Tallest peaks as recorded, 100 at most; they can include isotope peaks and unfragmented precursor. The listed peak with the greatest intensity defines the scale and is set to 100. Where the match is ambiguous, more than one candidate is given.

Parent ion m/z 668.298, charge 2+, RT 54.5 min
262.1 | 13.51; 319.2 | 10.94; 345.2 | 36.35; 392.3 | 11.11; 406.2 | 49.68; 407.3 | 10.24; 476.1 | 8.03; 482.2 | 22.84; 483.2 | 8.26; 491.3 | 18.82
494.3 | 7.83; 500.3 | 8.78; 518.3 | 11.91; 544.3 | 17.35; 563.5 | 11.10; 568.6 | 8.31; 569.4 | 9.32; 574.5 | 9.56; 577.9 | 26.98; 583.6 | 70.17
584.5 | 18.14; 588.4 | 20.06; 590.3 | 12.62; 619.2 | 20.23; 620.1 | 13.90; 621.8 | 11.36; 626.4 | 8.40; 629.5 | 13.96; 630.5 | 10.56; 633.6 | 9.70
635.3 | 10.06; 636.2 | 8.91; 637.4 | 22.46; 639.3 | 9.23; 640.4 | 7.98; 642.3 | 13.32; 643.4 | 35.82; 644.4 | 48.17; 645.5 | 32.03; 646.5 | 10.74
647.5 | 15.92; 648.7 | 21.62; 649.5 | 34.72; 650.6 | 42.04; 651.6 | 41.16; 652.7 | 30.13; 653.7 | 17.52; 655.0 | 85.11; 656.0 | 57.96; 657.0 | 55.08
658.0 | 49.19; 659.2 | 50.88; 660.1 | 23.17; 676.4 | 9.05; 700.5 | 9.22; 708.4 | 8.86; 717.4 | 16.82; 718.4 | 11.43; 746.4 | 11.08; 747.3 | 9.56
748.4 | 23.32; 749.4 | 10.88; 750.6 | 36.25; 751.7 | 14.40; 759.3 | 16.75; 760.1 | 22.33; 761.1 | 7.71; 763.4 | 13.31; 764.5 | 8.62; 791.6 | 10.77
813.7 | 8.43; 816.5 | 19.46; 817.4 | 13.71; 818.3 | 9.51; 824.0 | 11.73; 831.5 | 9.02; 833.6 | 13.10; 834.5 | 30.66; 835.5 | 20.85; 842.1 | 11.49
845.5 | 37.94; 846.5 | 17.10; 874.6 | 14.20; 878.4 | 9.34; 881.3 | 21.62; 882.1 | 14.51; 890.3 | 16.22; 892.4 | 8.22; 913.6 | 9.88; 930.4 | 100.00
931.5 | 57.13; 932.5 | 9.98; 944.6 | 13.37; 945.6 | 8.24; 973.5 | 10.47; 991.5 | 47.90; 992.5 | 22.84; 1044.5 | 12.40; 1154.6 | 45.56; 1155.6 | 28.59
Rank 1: GSFNPSASGSVYY
Conf.: 0.95
Molecular formula: C60H82N14O21
Explained intensity: 27%
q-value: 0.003
Neutral mass: 1334.581 Da
Annotated peaks: y2 345.2; b4 406.2; b4 M+1 407.3; y5 588.4; b6 590.3; b7-H2O 643.4; p-H2O 2+ 659.2; y7 746.4; b8 748.4; b8 M+1 749.4; b10 892.4; y9 930.4; y9 M+1 931.5; b11 991.5; b11 M+1 992.5; y10 1044.5; b12 1154.6; b12 M+1 1155.6

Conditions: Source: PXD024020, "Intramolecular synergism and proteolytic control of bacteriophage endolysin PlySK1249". The study covers Streptococcus agalactiae FSL S3-026 and Streptococcus dysgalactiae subsp. equisimilis SK1249. The protease here was trypsin. Fragment masses are of low resolution, good to about 0.5 m/z.